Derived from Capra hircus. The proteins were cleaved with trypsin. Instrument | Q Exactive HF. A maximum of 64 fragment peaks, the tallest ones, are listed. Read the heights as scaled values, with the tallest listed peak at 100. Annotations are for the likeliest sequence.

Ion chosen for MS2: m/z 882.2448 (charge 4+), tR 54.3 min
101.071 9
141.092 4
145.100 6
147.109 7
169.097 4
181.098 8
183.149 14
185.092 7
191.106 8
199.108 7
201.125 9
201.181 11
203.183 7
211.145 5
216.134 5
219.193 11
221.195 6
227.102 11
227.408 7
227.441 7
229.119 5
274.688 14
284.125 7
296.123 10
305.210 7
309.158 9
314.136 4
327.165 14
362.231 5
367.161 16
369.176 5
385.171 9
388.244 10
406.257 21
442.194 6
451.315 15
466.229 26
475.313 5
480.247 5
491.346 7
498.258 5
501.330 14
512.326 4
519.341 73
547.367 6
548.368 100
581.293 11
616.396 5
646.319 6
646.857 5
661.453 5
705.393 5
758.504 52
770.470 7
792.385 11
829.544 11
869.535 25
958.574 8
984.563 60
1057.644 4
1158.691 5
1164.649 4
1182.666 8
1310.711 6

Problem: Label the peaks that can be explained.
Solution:
y1 +K[iTRAQ8plex]: 451.32
y2 +P: 548.37
y2++: 274.69
y3 +L: 661.45
y4 +P: 758.50
y5 +A: 829.54
y6 +E: 958.57
y7 +V: 1057.64
y8 +T: 1158.69
b1 +[iTRAQ8plex]-T: 406.26
b2 +L: 519.34
b3 +P: 616.40
b5 +PG: 770.47
b6 +V: 869.54
b7 +D: 984.56
b9 +PT: 1182.67
b10 +Q: 1310.71
b2-H2O: 501.33
b9-H2O: 1164.65
a2: 491.35
int(AP): 169.10
int(PT-H2O): 181.10
int(LP-CO): 183.15
int(SP): 185.09
int(PT): 199.11
int(LP): 211.15
int(PE): 227.10
int(VE): 229.12
int(PEG): 284.13
int(PTQ): 327.17
int(PGVD): 369.18
int(PEGT): 385.17
int(DPTQ): 442.19
int(PPGVD): 466.23
Imm-Q: 101.07
cleaved tag: 305.21

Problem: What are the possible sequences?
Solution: [iTRAQ8plex]-TLPPGVDPTQVSSSLSPEGTLTVEAPLPK[iTRAQ8plex], high

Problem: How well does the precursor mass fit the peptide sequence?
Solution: That is an error of +1.8 ppm, since the calculated m/z is 882.2433.

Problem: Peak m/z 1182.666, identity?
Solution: m/z: 1182.666 | Ion: b9 | Description: the first 9 residues (TLPPGVDPT), charge 1+

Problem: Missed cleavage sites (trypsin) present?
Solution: No missed cleavages.

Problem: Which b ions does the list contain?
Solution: b1, b2, b3, b5, b6, b7, b9 and b10.